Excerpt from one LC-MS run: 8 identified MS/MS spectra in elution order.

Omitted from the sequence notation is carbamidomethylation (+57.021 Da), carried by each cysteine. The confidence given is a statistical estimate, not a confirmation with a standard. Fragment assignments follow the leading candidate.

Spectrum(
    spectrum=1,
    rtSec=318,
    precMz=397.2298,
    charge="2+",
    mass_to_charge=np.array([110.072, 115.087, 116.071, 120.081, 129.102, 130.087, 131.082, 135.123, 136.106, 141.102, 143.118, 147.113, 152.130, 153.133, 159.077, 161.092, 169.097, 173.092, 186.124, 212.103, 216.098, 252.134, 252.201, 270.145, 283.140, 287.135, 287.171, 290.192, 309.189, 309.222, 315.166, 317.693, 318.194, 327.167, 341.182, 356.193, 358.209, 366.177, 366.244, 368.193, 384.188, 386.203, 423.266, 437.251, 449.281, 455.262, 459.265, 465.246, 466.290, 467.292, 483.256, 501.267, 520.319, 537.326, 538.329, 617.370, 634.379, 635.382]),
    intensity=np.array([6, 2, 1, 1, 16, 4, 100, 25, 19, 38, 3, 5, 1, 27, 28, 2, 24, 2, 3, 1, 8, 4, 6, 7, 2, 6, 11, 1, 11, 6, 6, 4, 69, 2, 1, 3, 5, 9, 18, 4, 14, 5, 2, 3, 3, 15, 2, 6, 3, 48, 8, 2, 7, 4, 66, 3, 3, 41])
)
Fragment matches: [(131.082, "a2"), (135.123, "y1-H2O"), (136.106, "y1-NH3"), (141.102, "AP-CO internal"), (153.133, "y1"), (159.077, "b2"), (169.097, "AP internal"), (173.092, "AT internal"), (216.098, "TGG internal"), (252.134, "PAT-H2O internal"), (252.201, "y2"), (270.145, "PAT internal"), (287.135, "ATGG internal"), (309.189, "y7-H2O^2+"), (309.222, "y3"), (315.166, "TGGV internal"), (318.194, "y7^2+"), (327.167, "b4"), (341.182, "APAT internal"), (366.244, "y4"), (384.188, "PATGG internal"), (449.281, "y5-H2O"), (467.292, "y5"), (483.256, "PATGGV internal"), (520.319, "y6-H2O"), (538.329, "y6"), (617.370, "y7-H2O"), (635.382, "y7")]
Peptide: SAPATGGVK(+6.02), almost certain
Molecular formula: C27[13C]6H58N10O12
Matched intensity: 82%

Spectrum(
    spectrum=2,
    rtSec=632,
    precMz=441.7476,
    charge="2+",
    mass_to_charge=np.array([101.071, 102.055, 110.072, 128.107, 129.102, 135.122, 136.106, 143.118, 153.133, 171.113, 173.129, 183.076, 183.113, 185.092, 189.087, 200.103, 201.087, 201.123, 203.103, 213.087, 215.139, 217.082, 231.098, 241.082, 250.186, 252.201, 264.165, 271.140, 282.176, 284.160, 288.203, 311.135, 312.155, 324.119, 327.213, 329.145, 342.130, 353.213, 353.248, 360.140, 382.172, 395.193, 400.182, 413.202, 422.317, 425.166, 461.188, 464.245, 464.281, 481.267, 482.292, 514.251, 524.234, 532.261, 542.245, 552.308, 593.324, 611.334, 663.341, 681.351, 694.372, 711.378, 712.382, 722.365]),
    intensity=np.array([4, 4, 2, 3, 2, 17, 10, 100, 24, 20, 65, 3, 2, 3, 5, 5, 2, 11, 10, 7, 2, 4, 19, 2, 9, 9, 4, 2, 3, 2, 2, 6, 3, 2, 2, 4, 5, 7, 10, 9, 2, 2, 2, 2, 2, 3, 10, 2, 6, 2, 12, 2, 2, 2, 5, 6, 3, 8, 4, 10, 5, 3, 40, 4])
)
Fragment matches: [(102.055, "imm. E"), (135.122, "y1-H2O"), (136.106, "y1-NH3"), (143.118, "a2"), (153.133, "y1"), (171.113, "b2"), (173.129, "VT-CO internal"), (183.113, "VT-H2O internal"), (201.123, "VT internal"), (203.103, "TE-CO internal"), (213.087, "TE-H2O internal"), (231.098, "TE internal"), (252.201, "y2"), (342.130, "TEE-H2O internal"), (353.248, "y3"), (360.140, "TEE internal"), (461.188, "TEET internal"), (464.281, "y4-H2O"), (482.292, "y4"), (593.324, "y5-H2O"), (611.334, "y5"), (694.372, "y6-H2O"), (712.382, "y6")]
Peptide: AVTEETVK(+6.02), almost certain
Molecular formula: C31[13C]6H65N9O15
Matched intensity: 75%

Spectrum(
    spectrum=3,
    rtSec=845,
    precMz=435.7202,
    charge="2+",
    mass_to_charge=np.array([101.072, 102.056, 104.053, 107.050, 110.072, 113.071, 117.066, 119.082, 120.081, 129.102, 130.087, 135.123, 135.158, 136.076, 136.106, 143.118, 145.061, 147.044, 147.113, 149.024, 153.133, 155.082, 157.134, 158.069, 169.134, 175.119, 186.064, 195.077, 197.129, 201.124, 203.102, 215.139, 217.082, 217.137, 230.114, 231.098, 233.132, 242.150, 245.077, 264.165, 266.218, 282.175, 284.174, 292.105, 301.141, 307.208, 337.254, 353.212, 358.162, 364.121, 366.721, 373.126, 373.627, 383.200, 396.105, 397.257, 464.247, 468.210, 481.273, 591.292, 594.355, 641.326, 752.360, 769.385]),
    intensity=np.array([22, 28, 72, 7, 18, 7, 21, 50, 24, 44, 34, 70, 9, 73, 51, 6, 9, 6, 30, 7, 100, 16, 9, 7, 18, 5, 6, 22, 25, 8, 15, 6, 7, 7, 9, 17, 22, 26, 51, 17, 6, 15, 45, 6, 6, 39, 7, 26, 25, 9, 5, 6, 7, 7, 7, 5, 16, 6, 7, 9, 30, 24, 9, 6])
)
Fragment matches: [(101.072, "imm. Q"), (102.056, "imm. E"), (104.053, "imm. M"), (135.123, "y1-H2O"), (136.106, "y1-NH3"), (153.133, "y1"), (230.114, "b2"), (284.174, "y2"), (358.162, "DEL internal"), (397.257, "y3"), (641.326, "y5"), (752.360, "y6-NH3"), (769.385, "y6")]
Peptide: TQDELMK(+6.02), almost certain
Molecular formula: C29[13C]6H61N9O14S
Matched intensity: 36%

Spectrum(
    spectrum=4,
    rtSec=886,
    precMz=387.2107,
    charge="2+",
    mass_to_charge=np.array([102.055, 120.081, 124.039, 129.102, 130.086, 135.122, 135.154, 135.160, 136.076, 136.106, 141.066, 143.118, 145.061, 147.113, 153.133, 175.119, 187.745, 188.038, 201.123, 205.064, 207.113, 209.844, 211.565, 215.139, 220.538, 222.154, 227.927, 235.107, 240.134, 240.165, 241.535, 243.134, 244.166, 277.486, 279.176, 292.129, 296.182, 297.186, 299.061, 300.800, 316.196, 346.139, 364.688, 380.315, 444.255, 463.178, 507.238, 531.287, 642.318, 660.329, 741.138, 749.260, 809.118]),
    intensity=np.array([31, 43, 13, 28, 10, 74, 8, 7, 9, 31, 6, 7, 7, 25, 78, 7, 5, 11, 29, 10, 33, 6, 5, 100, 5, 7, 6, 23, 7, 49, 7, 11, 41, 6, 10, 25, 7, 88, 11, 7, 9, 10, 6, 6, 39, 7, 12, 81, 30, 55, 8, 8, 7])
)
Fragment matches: [(102.055, "imm. E"), (120.081, "imm. F"), (135.122, "y1-H2O"), (136.106, "y1-NH3"), (145.061, "GS internal"), (153.133, "y1"), (207.113, "SF-CO internal"), (215.139, "a2"), (222.154, "y2-H2O"), (235.107, "SF internal"), (240.165, "y2"), (243.134, "b2"), (279.176, "y3-H2O"), (292.129, "SFG internal"), (297.186, "y3"), (444.255, "y4"), (531.287, "y5"), (642.318, "y6-H2O"), (660.329, "y6")]
Peptide: IESFGSK(+6.02), almost certain
Molecular formula: C28[13C]6H54N8O12
Matched intensity: 70%

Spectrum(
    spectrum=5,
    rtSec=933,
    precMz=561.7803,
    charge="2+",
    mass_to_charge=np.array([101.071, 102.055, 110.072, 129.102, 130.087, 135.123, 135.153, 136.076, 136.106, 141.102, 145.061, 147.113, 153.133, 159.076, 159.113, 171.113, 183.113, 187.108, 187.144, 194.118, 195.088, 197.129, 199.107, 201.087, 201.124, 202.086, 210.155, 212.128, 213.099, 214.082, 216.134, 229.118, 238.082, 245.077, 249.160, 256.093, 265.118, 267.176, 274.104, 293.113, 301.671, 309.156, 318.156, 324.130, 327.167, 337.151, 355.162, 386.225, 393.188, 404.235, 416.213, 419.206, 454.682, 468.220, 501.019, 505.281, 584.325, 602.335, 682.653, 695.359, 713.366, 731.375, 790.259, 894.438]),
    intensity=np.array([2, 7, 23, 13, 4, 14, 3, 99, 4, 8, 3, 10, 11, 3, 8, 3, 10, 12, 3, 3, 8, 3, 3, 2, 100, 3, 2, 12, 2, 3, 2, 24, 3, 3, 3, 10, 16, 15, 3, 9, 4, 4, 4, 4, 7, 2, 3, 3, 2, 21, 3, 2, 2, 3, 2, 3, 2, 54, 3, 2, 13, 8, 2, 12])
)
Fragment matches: [(102.055, "imm. E"), (110.072, "imm. H"), (135.123, "y1-H2O"), (136.076, "imm. Y"), (136.106, "y1-NH3"), (153.133, "y1"), (171.113, "PT-CO internal"), (195.088, "HG internal"), (199.107, "PT internal"), (201.124, "a2"), (210.155, "y2"), (229.118, "b2"), (265.118, "YE-CO internal"), (267.176, "y3"), (293.113, "YE internal"), (301.671, "y6^2+"), (386.225, "y4-H2O"), (393.188, "PTHG internal"), (404.235, "y4"), (505.281, "y5"), (584.325, "y6-H2O"), (602.335, "y6"), (713.366, "y7-H2O"), (731.375, "y7"), (894.438, "y8")]
Peptide: DLYEPTHGGK(+6.02), almost certain
Molecular formula: C43[13C]6H73N13O17
Matched intensity: 72%

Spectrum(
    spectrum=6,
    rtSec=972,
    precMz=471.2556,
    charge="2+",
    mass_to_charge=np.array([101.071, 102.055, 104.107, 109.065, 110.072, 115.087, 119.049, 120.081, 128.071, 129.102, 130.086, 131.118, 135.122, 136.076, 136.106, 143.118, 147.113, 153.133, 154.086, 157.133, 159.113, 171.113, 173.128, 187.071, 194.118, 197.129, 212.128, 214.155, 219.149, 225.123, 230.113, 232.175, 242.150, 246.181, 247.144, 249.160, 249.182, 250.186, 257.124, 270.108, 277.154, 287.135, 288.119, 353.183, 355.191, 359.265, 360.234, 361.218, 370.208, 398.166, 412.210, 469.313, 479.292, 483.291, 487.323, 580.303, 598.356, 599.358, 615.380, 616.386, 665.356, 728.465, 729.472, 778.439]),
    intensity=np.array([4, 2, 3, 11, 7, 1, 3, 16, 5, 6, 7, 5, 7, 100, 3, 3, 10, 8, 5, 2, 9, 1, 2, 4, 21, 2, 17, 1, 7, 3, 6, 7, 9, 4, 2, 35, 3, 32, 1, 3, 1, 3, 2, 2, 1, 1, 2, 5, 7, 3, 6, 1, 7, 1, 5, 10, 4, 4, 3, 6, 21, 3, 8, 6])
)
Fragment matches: [(101.071, "imm. Q"), (102.055, "imm. E"), (135.122, "y1-H2O"), (136.076, "imm. Y"), (136.106, "y1-NH3"), (143.118, "LG-CO internal"), (153.133, "y1"), (171.113, "LG internal"), (187.071, "GE internal"), (230.113, "TQ internal"), (232.175, "y2-H2O"), (249.160, "a2"), (250.186, "y2"), (270.108, "GET-H2O internal"), (277.154, "b2"), (288.119, "GET internal"), (360.234, "y3-H2O"), (361.218, "y3-NH3"), (479.292, "y4"), (665.356, "y6"), (778.439, "y7")]
Peptide: YLGETQPK(+6.02), almost certain
Molecular formula: C36[13C]6H66N10O14
Matched intensity: 53%

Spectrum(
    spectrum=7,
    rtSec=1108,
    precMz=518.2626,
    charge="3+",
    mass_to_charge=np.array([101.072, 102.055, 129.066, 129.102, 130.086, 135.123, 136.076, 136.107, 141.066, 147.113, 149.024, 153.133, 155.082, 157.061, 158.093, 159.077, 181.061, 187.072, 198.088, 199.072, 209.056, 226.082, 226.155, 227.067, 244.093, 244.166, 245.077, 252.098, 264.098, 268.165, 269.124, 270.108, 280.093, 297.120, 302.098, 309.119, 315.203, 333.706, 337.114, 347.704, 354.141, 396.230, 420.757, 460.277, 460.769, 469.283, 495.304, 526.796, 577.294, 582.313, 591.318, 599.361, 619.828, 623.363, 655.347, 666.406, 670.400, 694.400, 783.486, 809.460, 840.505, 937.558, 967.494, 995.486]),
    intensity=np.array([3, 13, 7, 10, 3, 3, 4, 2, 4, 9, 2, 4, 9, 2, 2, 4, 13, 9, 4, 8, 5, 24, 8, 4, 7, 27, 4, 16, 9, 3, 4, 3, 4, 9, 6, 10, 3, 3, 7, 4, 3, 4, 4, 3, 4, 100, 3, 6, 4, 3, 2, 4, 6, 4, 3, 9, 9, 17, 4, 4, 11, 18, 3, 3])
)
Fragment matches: [(101.072, "imm. Q"), (102.055, "a1"), (129.066, "AG internal"), (129.102, "y1-H2O"), (130.086, "y1-NH3"), (147.113, "y1"), (155.082, "PG internal"), (159.077, "GE-CO internal"), (187.072, "GE internal"), (226.082, "b2-H2O"), (226.155, "y2-H2O"), (227.067, "b2-NH3"), (244.093, "b2"), (244.166, "y2"), (245.077, "ED internal"), (268.165, "PGL internal"), (270.108, "DPG internal"), (297.120, "b3-H2O"), (302.098, "GED internal"), (315.203, "y3"), (354.141, "b4-H2O"), (420.757, "y8^2+"), (460.769, "y9-NH3^2+"), (469.283, "y9^2+"), (495.304, "PGLAR internal"), (526.796, "y10^2+"), (582.313, "y11-H2O^2+"), (591.318, "y11^2+"), (599.361, "y5"), (619.828, "y12^2+"), (623.363, "PGLARQ internal"), (655.347, "y13^2+"), (670.400, "y6"), (783.486, "y7"), (840.505, "y8"), (937.558, "y9")]
Peptide: ENAGEDPGLARQAPK, almost certain
Molecular formula: C64H105N21O24
Matched intensity: 69%

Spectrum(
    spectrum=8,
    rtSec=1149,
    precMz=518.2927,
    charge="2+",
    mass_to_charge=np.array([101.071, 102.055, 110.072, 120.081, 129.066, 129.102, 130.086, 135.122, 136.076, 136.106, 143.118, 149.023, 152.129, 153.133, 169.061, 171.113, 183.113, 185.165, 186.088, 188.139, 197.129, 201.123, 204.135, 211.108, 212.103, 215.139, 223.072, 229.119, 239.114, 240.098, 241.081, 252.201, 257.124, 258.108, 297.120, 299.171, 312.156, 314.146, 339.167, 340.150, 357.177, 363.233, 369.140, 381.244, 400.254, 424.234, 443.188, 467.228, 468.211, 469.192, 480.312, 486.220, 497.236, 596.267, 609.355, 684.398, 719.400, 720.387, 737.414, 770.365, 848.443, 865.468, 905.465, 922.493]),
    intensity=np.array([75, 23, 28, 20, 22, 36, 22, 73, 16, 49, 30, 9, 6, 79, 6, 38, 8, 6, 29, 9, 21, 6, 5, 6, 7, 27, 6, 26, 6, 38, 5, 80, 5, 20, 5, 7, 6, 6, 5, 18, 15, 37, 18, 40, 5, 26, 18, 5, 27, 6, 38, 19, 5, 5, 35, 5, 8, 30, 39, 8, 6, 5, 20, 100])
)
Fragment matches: [(101.071, "imm. Q"), (102.055, "imm. E"), (135.122, "y1-H2O"), (136.106, "y1-NH3"), (143.118, "a2"), (153.133, "y1"), (171.113, "b2"), (186.088, "GQ internal"), (201.123, "EV-CO internal"), (211.108, "EV-H2O internal"), (229.119, "EV internal"), (240.098, "QE-H2O internal"), (252.201, "y2"), (257.124, "QQ internal"), (258.108, "QE internal"), (299.171, "b3"), (314.146, "GQQ internal"), (339.167, "QEV-H2O internal"), (357.177, "QEV internal"), (363.233, "y3-H2O"), (381.244, "y3"), (424.234, "y7-H2O^2+"), (443.188, "GQQE internal"), (480.312, "y4"), (486.220, "QEVE internal"), (609.355, "y5"), (719.400, "y6-H2O"), (720.387, "y6-NH3"), (737.414, "y6"), (848.443, "y7-NH3"), (865.468, "y7"), (905.465, "y8-NH3"), (922.493, "y8")]
Peptide: IGQQEVEVK(+6.02), almost certain
Molecular formula: C38[13C]6H76N12O16
Matched intensity: 73%

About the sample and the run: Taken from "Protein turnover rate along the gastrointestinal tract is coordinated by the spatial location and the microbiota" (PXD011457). The biological source of the sample is Mus musculus. Experimental condition: treatment: germ-free. For digestion, trypsin was used. Fragmentation type: HCD.